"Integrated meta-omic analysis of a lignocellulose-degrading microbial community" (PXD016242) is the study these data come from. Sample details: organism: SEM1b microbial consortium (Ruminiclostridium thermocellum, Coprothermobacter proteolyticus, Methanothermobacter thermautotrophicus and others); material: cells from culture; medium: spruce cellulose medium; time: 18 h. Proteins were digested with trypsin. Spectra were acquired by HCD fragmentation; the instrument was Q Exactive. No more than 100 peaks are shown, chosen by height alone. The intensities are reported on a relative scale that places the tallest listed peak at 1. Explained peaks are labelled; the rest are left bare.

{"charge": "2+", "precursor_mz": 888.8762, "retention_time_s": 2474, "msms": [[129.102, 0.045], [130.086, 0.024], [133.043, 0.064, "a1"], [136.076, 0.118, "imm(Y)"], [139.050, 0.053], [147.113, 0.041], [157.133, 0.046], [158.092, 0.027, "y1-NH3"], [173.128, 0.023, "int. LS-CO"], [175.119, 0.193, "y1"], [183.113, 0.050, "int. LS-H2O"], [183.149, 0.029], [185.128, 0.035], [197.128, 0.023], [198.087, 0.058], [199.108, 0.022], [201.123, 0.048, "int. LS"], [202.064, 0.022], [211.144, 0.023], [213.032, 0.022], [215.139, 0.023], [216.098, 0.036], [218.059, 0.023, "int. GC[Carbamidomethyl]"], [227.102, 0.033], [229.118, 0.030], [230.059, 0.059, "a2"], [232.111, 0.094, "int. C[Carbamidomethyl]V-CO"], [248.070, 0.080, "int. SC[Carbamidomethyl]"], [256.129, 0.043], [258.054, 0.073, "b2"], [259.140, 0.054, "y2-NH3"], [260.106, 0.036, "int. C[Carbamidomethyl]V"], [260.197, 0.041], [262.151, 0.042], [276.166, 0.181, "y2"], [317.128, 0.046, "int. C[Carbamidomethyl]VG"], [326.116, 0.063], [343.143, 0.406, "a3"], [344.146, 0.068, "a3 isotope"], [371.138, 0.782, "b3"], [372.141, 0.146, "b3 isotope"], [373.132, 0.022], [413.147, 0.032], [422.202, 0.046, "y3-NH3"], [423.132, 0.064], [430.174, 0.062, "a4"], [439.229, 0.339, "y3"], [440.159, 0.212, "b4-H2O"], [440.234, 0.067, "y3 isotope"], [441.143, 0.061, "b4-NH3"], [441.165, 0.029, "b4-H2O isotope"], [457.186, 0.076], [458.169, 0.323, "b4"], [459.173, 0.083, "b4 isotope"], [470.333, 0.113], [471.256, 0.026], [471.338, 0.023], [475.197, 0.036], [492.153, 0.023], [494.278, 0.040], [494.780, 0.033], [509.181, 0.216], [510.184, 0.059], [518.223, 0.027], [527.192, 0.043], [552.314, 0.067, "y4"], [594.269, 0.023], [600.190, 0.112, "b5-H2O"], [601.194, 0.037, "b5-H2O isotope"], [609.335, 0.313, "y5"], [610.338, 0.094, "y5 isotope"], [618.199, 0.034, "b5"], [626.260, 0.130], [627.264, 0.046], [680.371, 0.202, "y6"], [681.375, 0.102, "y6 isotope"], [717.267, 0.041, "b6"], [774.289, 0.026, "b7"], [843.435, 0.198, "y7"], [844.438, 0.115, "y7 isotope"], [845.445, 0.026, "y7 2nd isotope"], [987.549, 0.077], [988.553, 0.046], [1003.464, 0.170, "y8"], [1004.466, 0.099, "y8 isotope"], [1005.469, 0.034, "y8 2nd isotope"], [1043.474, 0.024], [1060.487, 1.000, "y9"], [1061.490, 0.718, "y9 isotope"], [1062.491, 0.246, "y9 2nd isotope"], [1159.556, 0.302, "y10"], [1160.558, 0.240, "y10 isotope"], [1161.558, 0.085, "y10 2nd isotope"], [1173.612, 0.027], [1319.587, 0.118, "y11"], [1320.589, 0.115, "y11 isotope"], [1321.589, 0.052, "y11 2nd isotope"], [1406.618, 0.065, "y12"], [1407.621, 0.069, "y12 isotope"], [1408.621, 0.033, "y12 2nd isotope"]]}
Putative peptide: C[Carbamidomethyl]N[Ammonia-loss]LSC[Carbamidomethyl]VGC[Carbamidomethyl]YAGLYTR (75%); alternatively something else (25%)